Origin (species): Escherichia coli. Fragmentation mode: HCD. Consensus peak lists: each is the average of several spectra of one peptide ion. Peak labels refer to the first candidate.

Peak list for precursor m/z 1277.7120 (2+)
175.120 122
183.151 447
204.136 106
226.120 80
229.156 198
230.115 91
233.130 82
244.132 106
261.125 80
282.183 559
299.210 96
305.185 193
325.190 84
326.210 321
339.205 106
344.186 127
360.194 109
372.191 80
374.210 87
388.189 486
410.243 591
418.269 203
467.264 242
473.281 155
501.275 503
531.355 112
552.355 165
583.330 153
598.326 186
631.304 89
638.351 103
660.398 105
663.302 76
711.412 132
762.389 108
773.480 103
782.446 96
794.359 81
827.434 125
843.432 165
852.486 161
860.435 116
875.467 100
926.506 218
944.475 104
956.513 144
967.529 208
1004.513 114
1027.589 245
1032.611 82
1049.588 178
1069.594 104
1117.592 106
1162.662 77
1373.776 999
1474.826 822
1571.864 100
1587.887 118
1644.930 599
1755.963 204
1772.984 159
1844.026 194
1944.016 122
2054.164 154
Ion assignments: 204.136 y2 +GK | 305.185 y3 +T | 418.269 y4 +L | 531.355 y5 +I | 660.398 y6 +E | 773.480 y7 +L | 1049.588 y9 +FE | 1373.776 y12 +PNI | 1474.826 y13 +T | 1644.930 y15 +GI | 1772.984 y16 +Q | 1844.026 y17 +A | 2054.164 y19 +PL | 1027.589 y19 2+ | 388.189 b3 +Q(pyro)YL | 501.275 b4 +L | 598.326 b5 +P | 711.412 b6 +L | 782.446 b7 +A | 967.529 b9 +QG | 1755.963 y16-NH3 | 360.194 a3 | 473.281 a4 | 282.183 internal PLA | 325.190 internal PNI | 410.243 internal PLAQ | 467.264 internal PLAQG
Putative peptide: Q(pyro)YLLPLAQGITPNIFELEILTGK - high, 99%
Formula: C121H192N26O34 | Cleavages seen: 16 of 22 | Source protein: Pyridoxine/pyridoxal/pyridoxamine kinase (pdxK, P40191) | Position in protein: 147-169